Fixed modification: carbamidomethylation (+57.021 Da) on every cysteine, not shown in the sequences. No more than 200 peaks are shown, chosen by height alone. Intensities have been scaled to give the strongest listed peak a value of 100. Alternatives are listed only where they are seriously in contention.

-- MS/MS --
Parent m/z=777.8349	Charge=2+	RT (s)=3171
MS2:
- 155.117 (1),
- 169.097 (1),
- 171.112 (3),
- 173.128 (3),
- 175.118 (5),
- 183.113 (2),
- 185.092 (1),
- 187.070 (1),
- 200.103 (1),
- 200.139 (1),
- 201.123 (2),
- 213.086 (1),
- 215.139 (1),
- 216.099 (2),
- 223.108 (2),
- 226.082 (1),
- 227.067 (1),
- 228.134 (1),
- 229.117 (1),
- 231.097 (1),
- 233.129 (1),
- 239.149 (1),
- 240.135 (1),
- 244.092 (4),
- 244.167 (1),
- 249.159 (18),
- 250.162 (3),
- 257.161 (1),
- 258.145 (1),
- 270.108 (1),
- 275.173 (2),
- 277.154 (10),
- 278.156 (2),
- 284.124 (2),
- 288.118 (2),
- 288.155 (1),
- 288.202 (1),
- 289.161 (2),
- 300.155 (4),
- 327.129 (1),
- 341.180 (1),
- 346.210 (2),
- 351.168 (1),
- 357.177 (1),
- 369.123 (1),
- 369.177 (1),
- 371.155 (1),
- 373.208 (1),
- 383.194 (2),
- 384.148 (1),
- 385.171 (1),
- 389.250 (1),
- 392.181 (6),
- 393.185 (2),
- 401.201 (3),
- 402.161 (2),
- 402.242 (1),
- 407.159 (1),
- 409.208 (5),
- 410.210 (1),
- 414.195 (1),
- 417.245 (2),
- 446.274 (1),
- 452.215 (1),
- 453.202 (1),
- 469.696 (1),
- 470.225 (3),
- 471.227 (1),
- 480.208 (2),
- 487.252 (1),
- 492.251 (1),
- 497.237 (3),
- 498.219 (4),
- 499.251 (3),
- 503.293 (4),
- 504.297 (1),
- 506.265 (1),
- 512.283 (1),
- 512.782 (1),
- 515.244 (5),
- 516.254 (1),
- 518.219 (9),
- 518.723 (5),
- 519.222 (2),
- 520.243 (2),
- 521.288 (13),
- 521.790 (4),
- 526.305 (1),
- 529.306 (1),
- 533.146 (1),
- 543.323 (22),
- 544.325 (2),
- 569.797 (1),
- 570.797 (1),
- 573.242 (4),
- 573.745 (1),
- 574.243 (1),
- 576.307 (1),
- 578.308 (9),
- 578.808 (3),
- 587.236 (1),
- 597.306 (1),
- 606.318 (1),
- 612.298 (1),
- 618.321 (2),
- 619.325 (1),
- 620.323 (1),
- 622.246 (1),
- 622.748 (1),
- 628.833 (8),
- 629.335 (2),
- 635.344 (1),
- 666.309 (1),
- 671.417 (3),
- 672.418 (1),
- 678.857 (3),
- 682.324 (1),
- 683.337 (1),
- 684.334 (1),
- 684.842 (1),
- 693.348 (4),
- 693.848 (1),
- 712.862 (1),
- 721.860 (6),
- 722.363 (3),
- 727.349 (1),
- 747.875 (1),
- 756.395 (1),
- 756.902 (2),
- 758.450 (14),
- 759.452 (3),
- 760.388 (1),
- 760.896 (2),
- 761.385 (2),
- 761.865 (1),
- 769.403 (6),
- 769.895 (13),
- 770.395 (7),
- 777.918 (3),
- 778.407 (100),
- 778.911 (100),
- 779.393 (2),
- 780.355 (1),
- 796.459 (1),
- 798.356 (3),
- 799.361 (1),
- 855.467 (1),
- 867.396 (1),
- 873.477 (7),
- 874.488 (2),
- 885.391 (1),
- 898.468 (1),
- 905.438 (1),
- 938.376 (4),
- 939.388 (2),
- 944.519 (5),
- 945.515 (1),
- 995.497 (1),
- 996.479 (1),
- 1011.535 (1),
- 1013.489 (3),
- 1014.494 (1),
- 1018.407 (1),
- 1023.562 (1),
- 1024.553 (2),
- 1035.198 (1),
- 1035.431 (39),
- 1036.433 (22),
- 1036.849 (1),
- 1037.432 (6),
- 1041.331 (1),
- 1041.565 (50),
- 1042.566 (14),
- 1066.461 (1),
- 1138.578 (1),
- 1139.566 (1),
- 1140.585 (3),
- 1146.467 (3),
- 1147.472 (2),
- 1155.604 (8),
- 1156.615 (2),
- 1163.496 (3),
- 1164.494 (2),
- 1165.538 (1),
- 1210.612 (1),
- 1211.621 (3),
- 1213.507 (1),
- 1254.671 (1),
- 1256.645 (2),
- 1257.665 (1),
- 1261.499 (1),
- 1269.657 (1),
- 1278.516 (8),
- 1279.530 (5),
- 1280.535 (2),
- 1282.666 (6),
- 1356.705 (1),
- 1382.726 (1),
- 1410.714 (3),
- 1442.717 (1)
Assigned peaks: y1 +R (175.118) | y2 +N (289.161) | y3 +I (402.242) | y4 +T (503.293) | y5 +D (618.321) | y7 +CC (938.376) | y7++ (469.696) | y8 +P (1035.431) | y8++ (518.219) | y9 +Q (1163.496) | y10 +D (1278.516) | b2 +YL (277.154) | b3 +D (392.181) | b4 +Q (520.243) | y8-NH3 (1018.407) | y9-NH3 (1146.467) | y9-H2O++ (573.242) | y10-NH3 (1261.499) | a2 (249.159) | internal LDQ (357.177) | internal PCCD (533.146) | a2 isotope (250.162) | b2 isotope (278.156) | b3 isotope (393.185) | y4 isotope (504.297) | y8++ isotope (518.723) | y8++ 2nd isotope (519.222) | y9-H2O++ isotope (573.745) | y9-H2O++ 2nd isotope (574.243) | y5 isotope (619.325) | y8 isotope (1036.433) | y8 2nd isotope (1037.432) | y9-NH3 isotope (1147.472) | y9 isotope (1164.494) | y10 isotope (1279.530) | y10 2nd isotope (1280.535)
ID: YLDQPCCDTINR
Probability correct: 99%
Other possibilities: none
Elemental formula: C63H99N19O23S2
Precursor neutral mass: 1553.655 Da

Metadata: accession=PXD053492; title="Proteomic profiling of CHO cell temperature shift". The sample was prepared from Cricetulus griseus. Sample conditions: strain: CHO-K1 (monoclonal antibody producing); material: cells; medium: SFM-II; treatment: temperature shift to 31 °C. Digestion: trypsin. The fragmentation method was HCD, and the measurements were made on Orbitrap Eclipse.